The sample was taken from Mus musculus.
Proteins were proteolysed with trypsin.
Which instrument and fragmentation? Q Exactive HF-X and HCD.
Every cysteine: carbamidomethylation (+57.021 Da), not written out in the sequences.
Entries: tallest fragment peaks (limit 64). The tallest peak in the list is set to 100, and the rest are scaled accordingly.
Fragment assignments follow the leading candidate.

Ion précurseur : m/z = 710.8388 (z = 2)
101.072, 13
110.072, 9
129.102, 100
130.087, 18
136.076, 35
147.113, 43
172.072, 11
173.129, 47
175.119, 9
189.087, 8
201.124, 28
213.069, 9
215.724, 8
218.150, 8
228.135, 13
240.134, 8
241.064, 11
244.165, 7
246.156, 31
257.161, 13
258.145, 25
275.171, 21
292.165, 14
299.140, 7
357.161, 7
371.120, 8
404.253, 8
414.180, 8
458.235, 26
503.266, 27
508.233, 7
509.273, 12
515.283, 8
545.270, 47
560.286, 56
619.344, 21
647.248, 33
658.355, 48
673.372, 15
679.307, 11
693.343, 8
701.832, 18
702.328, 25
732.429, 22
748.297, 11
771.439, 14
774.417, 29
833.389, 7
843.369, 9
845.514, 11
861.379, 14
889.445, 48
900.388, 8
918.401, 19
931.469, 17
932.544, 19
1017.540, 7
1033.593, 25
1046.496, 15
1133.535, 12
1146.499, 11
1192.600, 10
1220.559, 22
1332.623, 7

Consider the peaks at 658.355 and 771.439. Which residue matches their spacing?
Gap 113.084: leucine or isoleucine (L/I), residue mass 113.084.

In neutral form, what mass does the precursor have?
Take the m/z, subtract 1.00728, multiply what remains by 2, and you get 1419.663 Da.

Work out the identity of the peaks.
{"y1": 175.119, "y2": 246.156, "y4": 458.235, "y5": 545.270, "y6": 658.355, "y7": 771.439, "y8": 931.469, "y9": 1046.496, "y10": 1133.535, "y11": 1220.559, "b2": 201.124, "a2": 173.129, "p-H2O^2": 701.832, "p-NH3^2": 702.328}

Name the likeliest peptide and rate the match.
SLSSDCILSPDAR
Match confidence: 0.99

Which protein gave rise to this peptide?
Mitotic interactor and substrate of PLK1 (Misp, Q9D279), residues 362 to 374.